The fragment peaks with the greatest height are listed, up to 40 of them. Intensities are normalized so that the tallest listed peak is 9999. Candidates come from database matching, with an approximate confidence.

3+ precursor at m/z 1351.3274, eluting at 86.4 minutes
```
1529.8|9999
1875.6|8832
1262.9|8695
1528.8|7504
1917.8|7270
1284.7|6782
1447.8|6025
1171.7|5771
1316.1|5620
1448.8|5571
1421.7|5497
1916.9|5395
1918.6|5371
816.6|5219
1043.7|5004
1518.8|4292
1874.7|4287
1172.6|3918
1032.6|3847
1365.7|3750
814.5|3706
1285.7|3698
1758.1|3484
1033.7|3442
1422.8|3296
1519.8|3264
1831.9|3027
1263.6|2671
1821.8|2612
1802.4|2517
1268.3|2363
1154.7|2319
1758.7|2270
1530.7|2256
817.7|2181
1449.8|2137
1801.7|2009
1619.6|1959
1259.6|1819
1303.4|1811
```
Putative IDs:
  [+304.2054]-SPLTIC[+57.0215]FP[+15.9949]EYPGSNTYEDAAAYIQTQFESK[+304.2054], probability 15%
  [+304.2054]-SP[+15.9949]LTIC[+57.0215]FPEYPGSNTYEDAAAYIQTQFESK[+304.2054], probability 15%
  [+304.2054]-SPLTIC[+57.0215]FPEYP[+15.9949]GSNTYEDAAAYIQTQFESK[+304.2054], probability 10%
Neutral mass: 4050.960 Da
Labelled peaks, assuming the first:
814.5,y4
816.6,b5
817.7,b5 isotope
1043.7,y6
1154.7,y7-NH3
1171.7,y7
1172.6,y7 isotope
1262.9,y20++
1284.7,y8
1285.7,y8 isotope
1303.4,b21++
1365.7,b9
1447.8,y9
1448.8,y9 isotope
1518.8,y10
1519.8,y10 isotope
1528.8,b10
1758.1,b28++
1801.7,b29++
1821.8,y29-H2O++

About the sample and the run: Organism: Rattus rattus. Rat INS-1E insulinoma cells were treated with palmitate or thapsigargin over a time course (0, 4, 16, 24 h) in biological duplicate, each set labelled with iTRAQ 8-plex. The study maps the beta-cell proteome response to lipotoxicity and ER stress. Sample details: material: INS-1E insulinoma cells; strain: INS-1E. Proteolysis was carried out with trypsin. The fragmentation method was CID, and the measurements were made on LTQ Orbitrap Velos. Fragments were measured at unit resolution, so match them within 0.5 m/z.